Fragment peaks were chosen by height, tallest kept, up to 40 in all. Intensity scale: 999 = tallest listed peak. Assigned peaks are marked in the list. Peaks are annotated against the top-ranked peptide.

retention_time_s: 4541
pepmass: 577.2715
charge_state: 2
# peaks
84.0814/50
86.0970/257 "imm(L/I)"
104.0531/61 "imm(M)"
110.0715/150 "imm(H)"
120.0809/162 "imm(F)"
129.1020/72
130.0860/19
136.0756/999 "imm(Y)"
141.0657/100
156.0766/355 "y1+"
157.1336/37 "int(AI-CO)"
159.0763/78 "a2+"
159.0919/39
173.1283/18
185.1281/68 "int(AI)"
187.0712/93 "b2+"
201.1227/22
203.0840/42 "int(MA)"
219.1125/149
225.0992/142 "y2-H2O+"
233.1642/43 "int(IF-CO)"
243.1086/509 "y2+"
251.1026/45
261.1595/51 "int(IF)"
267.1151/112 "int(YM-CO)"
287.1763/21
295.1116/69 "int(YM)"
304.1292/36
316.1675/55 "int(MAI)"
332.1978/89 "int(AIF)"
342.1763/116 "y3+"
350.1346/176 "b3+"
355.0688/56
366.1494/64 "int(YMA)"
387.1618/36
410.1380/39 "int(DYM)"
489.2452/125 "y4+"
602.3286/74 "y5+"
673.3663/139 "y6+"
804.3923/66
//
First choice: ADYMAIFVSH
Confidence in the match: 99%
Formula: C53H76N12O15S
Calculated mass: 1152.5274 Da
Explained intensity: 85%
Cleavages seen: 8 of 9
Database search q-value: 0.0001
Measured neutral mass: 1152.528 Da
Residues whose order the peaks leave open: A1-D2

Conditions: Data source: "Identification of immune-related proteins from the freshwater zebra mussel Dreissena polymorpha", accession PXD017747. Sampled organism(s): Dreissena polymorpha. Enzyme: trypsin. MS/MS acquired on Q Exactive HF.